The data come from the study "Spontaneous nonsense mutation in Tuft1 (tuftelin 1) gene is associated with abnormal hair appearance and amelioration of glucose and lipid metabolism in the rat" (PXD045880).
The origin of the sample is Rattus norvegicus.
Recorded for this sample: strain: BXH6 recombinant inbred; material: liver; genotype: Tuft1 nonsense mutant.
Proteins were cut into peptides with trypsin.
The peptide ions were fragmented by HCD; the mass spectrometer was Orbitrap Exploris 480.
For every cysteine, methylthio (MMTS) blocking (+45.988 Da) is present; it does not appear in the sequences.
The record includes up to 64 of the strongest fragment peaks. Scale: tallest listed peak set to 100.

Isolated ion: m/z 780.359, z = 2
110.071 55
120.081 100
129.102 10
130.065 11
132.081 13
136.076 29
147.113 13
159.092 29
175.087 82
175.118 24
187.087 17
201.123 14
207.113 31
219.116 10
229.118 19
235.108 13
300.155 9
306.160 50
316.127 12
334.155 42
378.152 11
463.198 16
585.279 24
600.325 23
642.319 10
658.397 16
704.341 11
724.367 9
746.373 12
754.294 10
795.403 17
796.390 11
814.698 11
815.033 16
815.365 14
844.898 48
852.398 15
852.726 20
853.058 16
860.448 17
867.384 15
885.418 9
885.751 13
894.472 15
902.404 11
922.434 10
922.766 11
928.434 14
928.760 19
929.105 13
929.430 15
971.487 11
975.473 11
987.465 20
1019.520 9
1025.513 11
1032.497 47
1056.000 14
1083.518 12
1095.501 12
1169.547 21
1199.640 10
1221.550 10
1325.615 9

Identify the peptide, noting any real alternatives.
#1 SFDGQMVAYWEVK: 90%

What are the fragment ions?
ion	m/z
imm(F)	120.081
y_1-H2O	129.102
imm(Y)	136.076
y_1	147.113
imm(W)	159.092
a_2	207.113
b_2	235.108
y_5	724.367
y_6	795.403
y_7	894.472
y_8	1025.513
y_11	1325.615

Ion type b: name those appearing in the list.
b2.

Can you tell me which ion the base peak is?
m/z 120.081 is identified as imm(F), representing the immonium ion of phenylalanine.